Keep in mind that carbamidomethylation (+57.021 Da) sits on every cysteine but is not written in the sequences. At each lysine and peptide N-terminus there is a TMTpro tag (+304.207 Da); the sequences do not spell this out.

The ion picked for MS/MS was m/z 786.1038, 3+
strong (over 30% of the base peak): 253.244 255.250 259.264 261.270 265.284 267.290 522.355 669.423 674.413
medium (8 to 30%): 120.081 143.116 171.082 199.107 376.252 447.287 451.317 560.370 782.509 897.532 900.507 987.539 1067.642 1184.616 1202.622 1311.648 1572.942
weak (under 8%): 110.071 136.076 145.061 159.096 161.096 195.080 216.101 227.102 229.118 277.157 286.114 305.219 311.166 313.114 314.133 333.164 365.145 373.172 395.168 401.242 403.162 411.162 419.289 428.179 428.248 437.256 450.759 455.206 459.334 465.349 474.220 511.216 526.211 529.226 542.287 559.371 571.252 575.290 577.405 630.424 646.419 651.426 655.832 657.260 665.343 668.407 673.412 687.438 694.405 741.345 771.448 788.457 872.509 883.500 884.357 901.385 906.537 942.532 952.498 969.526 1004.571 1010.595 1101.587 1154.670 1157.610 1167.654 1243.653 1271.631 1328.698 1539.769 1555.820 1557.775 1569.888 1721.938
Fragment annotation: y(1)+ 451.317, y(2)+ 522.355, y(3)+ 669.423, y(4)+ 782.509, y(5)+ 897.532, y(7)+ 1067.642, y(8)+ 1154.670, b(1)+ 376.252, b(2)+ 447.287, b(3)+ 560.370, b(4)+ 674.413, b(6)+ 900.507, b(7)+ 987.539, b(8)+ 1101.587, b(9)+ 1202.622, b(7)-H2O+ 969.526, b(9)-H2O+ 1184.616, b(13)-NH3+ 1557.775, a(2)+ 419.289, a(4)+ 646.419, a(6)+ 872.509, internal PES 314.133, internal SGLD 373.172, internal NPES 428.179, internal PESNT 529.226, imm F 120.081
Best match: AALNPESNTSGLDIFAK (very high)
PTMs: only the fixed ones; Theoretical neutral mass: 2355.2931 Da; Precursor error: -1.5 ppm; Cleavages seen: 14 of 16; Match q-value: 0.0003; Observed mass: 2355.290 Da; Termini: one end was not made by the enzyme; Stretches of unproven order: P5-E6, G11-L12

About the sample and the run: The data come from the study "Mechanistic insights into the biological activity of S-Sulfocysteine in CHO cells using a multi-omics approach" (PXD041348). The biological material was derived from Cricetulus griseus. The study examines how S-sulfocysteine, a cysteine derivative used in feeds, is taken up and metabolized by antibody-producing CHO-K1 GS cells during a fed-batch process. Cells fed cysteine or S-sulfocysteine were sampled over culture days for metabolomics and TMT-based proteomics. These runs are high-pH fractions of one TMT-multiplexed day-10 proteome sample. Conditions of this sample: run type: fraction series; strain: CHO-K1 GS; material: cells; extract: tryptic peptides, high pH reversed-phase fraction; fraction: fraction 3. Peptides were produced with trypsin as the protease. For these measurements the instrument was timsTOF Pro.